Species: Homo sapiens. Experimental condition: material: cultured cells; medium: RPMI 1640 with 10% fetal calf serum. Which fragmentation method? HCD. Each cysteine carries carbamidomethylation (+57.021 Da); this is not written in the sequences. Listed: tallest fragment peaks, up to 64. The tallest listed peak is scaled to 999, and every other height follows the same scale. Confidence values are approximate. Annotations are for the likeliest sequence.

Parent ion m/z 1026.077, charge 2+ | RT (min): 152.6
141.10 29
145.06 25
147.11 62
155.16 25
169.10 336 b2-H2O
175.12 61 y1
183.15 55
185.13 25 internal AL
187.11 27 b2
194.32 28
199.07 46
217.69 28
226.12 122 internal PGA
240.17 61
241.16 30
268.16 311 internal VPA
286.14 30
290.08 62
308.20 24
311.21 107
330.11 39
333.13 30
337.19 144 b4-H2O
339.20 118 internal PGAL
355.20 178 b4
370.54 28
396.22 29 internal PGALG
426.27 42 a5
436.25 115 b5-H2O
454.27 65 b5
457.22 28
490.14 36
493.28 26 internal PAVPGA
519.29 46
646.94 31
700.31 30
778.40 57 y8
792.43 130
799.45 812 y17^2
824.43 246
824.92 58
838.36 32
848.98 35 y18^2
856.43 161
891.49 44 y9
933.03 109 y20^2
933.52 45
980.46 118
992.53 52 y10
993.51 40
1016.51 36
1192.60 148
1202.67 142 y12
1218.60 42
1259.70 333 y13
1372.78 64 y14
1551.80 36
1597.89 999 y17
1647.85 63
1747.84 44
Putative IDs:
#1 SVPAVPGALGPLTITSSAVTGR - high
PTMs: none; Chemical formula: C90H155N25O29; Calculated mass: 2050.1423 Da; Explained intensity: 67%; Cleavages seen: 10 of 21; Protein match: Polypyrimidine tract-binding protein 3 (PTBP3, O95758); Protein's organism: Homo sapiens; Observed mass: 2050.139 Da